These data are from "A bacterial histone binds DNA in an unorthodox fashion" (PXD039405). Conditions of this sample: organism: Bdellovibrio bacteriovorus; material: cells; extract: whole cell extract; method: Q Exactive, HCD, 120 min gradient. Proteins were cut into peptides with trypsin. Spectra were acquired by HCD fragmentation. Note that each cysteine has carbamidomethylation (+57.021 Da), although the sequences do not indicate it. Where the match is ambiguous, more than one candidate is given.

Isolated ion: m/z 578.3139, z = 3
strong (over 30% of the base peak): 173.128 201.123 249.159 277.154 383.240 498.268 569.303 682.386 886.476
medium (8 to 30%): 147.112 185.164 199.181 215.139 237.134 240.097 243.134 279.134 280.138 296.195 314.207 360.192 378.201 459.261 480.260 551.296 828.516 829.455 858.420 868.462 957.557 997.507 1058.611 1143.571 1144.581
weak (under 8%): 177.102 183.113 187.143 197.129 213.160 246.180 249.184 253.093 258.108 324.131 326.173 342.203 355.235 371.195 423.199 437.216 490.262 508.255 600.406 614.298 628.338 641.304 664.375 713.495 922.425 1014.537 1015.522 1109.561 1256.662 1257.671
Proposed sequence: YLTVIEQGFLAN(deam)HVK (confidence 0.99)
Mass error: +0.2 ppm
Explained intensity: 77%
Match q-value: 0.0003
Observed mass: 1731.920 Da
Peak labels: {"147.112": "y1", "173.128": "int TV-CO", "183.113": "int TV-H2O", "185.164": "int VI-CO", "187.143": "int LT-CO", "197.129": "int LT-H2O", "201.123": "int TV", "213.160": "int VI", "215.139": "int LT", "237.134": "int HV", "240.097": "int EQ-H2O", "243.134": "int IE", "246.180": "y2", "249.159": "a2", "253.093": "int N(deam)H", "258.108": "int EQ", "277.154": "b2", "296.195": "int LTV-H2O", "314.207": "int LTV", "324.131": "int AN(deam)H", "342.203": "int VIE", "360.192": "b3-H2O", "378.201": "b3", "383.240": "y3", "423.199": "int AN(deam)HV", "437.216": "int LAN(deam)H", "459.261": "b4-H2O", "498.268": "y4", "569.303": "y5", "682.386": "y6", "829.455": "y7", "886.476": "y8", "997.507": "y9-NH3", "1014.537": "y9", "1143.571": "y10", "1144.581": "y10 iso1", "1256.662": "y11", "1257.671": "y11 iso1"}